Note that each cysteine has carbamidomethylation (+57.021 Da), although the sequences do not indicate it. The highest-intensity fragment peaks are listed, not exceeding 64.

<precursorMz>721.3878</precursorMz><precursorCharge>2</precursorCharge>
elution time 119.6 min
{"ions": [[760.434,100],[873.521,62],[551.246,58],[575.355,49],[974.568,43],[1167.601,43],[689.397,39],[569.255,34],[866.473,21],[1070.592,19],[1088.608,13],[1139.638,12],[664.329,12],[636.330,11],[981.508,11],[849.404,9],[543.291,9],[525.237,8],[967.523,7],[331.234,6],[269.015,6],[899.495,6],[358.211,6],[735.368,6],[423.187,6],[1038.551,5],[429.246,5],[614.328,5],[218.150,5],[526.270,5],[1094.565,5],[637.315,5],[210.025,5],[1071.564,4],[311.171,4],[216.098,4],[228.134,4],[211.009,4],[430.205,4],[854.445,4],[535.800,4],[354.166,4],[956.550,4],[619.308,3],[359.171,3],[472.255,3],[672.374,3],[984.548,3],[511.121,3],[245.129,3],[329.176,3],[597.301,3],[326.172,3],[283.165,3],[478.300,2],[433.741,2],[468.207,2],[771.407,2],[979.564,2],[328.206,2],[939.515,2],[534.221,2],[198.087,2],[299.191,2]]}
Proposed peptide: (pyro)-QELNTLANPFLAK
Probability correct: 99%
Mods: cyclisation to pyroglutamate on the N-terminus
Elemental formula: C66H104N16O20
Intensity explained: 70%
Backbone bonds with an ion: 9 of 12
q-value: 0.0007
Protein: Alpha-hemoglobin-stabilizing protein (AHSP, Q9NZD4)
Observed mass: 1440.761 Da
Order taken from the database: Q1-L3, A12-K13
Peak identities:
- 198.09: internal NT-H2O
- 216.10: internal NT
- 218.15: y2
- 228.13: internal LN
- 245.13: internal PF
- 326.17: a3
- 331.23: y3
- 354.17: b3
- 358.21: internal PFL
- 359.17: internal NPF
- 429.25: internal PFLA
- 430.21: internal ANPF
- 468.21: b4
- 472.26: internal NPFL
- 478.30: y4
- 535.80: y10-H2O++
- 551.25: b5-H2O
- 569.26: b5
- 575.36: y5
- 664.33: b6-H2O
- 672.37: y6-NH3
- 689.40: y6
- 735.37: b7-H2O
- 760.43: y7
- 849.40: b8-H2O
- 873.52: y8
- 956.55: y9-H2O
- 974.57: y9
- 1070.59: y10-H2O
- 1088.61: y10

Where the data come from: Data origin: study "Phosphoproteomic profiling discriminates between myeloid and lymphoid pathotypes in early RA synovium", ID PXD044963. The origin of the sample is Homo sapiens. Recorded for this sample: material: synovial tissue biopsy; clinical group: rheumatoid arthritis, lymphoid pathotype; treatment: none (treatment-naive); extract: total proteome. Digestion was done with trypsin. Instrument for these spectra: Q Exactive.